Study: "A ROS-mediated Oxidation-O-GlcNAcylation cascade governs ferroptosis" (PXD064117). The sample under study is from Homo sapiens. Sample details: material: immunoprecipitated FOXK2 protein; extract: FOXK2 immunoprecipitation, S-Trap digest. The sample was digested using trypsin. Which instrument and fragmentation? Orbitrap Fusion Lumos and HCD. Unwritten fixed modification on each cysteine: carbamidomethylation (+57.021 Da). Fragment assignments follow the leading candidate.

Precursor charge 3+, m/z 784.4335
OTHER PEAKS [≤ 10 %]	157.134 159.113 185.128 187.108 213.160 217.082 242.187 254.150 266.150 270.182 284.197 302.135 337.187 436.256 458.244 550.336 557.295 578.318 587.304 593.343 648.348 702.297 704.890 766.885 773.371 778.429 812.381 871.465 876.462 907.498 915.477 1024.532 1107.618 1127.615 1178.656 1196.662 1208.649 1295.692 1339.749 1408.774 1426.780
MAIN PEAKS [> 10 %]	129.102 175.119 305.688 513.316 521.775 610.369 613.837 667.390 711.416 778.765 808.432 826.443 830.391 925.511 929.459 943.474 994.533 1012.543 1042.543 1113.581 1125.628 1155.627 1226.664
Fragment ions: 157.134 internal-IA-CO; 159.113 internal-SV-CO; 175.119 y1; 185.128 internal-IA; 187.108 internal-SV; 213.160 internal-IV; 217.082 internal-DT; 242.187 b2; 266.150 internal-PPA; 270.182 internal-GIV; 284.197 internal-VIA; 302.135 internal-SVD; 305.688 y6²⁺; 337.187 internal-PPAA; 436.256 internal-PPAAV; 513.316 y5; 521.775 b10²⁺; 578.318 b11²⁺; 587.304 b5; 593.343 y6-NH3; 610.369 y6; 613.837 b12²⁺; 704.890 b14-H2O²⁺; 711.416 y7; 773.371 b7; 778.429 parent-H2O³⁺; 778.765 parent-NH3³⁺; 808.432 y8-H2O; 812.381 b8-H2O; 826.443 y8; 830.391 b8; 871.465 b17²⁺; 907.498 y9-H2O; 915.477 a9; 925.511 y9; 943.474 b9; 994.533 y10-H2O; 1012.543 y10; 1024.532 b10-H2O; 1042.543 b10; 1107.618 y11-H2O; 1125.628 y11; 1155.627 b11; 1178.656 y12-H2O; 1196.662 y12; 1208.649 b12-H2O; 1226.664 b12; 1339.749 b13; 1408.774 b14-H2O; 1426.780 b14
Best match: IKTEDGEGIVIALSVDTPPAAVR
Confidence: 0.99
Other candidates: none close
Elemental formula: C103H175N27O35; Source protein: Forkhead box protein K2 (FOXK2, Q01167); Protein positions: 632-654; Organism: Homo sapiens; Order taken from the database: I1-K2, T3-D5, G6-E7, P19-V22